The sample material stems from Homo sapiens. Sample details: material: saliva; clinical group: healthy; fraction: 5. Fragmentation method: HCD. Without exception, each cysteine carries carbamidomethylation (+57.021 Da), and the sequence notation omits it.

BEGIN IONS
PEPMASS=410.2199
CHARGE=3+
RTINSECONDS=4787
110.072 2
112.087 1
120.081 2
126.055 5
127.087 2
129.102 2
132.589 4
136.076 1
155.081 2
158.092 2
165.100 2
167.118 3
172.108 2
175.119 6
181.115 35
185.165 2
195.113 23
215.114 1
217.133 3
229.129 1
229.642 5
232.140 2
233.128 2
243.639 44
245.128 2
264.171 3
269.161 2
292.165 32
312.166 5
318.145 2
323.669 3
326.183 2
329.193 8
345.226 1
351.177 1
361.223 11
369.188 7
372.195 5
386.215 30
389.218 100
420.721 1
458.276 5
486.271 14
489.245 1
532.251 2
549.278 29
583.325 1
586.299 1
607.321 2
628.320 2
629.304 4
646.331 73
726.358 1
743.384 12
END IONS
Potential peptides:
1) PPPPPPPYGPGR, probability 99%
PTMs: none | Theoretical neutral mass: 1227.6400 Da | Mass error: -1.8 ppm | Matched intensity: 76% | Backbone bonds with an ion: 10 of 11
Fragment assignments: 112.087: immonium R-NH3, 127.087: internal-GP-CO, 136.076: immonium Y, 155.081: internal-GP, 158.092: y1-NH3, 165.100: y3 2+, 167.118: a2, 175.119: y1, 195.113: b2, 215.114: y2-NH3, 232.140: y2, 264.171: a3, 292.165: b3, 312.166: y3-NH3, 318.145: internal-PYG, 323.669: y6 2+, 329.193: y3, 361.223: a4, 369.188: y4-NH3, 372.195: y7 2+, 386.215: y4, 389.218: b4, 420.721: y8 2+, 458.276: a5, 486.271: b5, 532.251: y5-NH3, 549.278: y5, 583.325: b6, 629.304: y6-NH3, 646.331: y6, 726.358: y7-NH3, 743.384: y7